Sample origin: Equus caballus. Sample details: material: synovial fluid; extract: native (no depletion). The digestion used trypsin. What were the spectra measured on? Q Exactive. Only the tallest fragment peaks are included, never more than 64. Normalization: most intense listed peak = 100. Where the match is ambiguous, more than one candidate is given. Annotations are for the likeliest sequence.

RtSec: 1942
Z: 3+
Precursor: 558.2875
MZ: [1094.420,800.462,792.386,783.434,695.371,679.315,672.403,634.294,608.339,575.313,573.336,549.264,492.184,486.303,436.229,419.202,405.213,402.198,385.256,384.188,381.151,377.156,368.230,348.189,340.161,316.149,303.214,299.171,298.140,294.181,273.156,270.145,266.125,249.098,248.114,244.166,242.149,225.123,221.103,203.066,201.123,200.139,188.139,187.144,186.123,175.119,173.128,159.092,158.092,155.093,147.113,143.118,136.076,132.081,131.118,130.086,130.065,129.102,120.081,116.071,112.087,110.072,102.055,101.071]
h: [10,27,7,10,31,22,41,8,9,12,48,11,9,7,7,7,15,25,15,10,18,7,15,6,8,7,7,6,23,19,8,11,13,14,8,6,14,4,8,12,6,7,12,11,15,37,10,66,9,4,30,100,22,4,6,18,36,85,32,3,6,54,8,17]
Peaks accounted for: 147.113 [y(1) +K], 294.181 [y(2) +F], 608.339 [y(5) +GKE], 695.371 [y(6) +S], 348.189 [y(6)++], 242.149 [b(2) +IQ], 436.229 [b(3) +H(+57.02)], 679.315 [b(5) +QD], 340.161 [b(5)++], 129.102 [y(1)-H2O], 130.086 [y(1)-NH3], 405.213 [y(3)-H2O], 225.123 [b(2)-NH3], 419.202 [b(3)-NH3], 273.156 [SGK internal], 402.198 [SGKE internal], 101.071 [immonium Q], 102.055 [immonium E], 110.072 [immonium H], 120.081 [immonium F], 159.092 [immonium W]
Suggested sequence: IQH(+57.02)QDWLSGKEFK
Estimated probability: 55%
Alternative assignments: (+57.02)-IQHQDWLSGKEFK (20%); anything else (25%)